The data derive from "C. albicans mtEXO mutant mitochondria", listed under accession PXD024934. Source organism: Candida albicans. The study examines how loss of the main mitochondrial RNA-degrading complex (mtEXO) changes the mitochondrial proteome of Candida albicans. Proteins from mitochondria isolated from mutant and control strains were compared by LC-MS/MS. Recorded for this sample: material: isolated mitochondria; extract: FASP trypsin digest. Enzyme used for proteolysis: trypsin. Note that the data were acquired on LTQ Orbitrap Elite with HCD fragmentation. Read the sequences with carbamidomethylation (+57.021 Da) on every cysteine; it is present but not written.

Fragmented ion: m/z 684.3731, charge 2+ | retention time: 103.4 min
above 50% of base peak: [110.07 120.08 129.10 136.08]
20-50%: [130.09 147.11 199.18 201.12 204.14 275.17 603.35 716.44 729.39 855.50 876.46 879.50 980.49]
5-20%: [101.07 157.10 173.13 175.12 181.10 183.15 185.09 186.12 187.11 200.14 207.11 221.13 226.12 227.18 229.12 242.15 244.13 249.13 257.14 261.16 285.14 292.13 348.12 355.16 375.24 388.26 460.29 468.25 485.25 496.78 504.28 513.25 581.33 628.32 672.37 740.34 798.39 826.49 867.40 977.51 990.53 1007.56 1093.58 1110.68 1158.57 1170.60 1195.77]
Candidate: DLFHPEQLIAGK 0.99
PTMs: none | Calculated mass: 1366.7245 Da | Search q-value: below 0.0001 | Species: Candida albicans | Precursor neutral mass: 1366.732 Da
Peak annotations: 147.11 -> y1 | 204.14 -> y2 | 275.17 -> y3 | 388.26 -> y4 | 855.50 -> y8 | 496.78 -> y9++ | 229.12 -> b2 | 513.25 -> b4 | 867.40 -> b7 | 980.49 -> b8 | 1093.58 -> b9 | 129.10 -> y1-H2O | 130.09 -> y1-NH3 | 186.12 -> y2-H2O | 187.11 -> y2-NH3 | 201.12 -> a2 | 485.25 -> a4 | 242.15 -> internal-IAG | 355.16 -> internal-PEQ | 468.25 -> internal-PEQL | 581.33 -> internal-PEQLI | 101.07 -> imm(Q) | 110.07 -> imm(H) | 120.08 -> imm(F)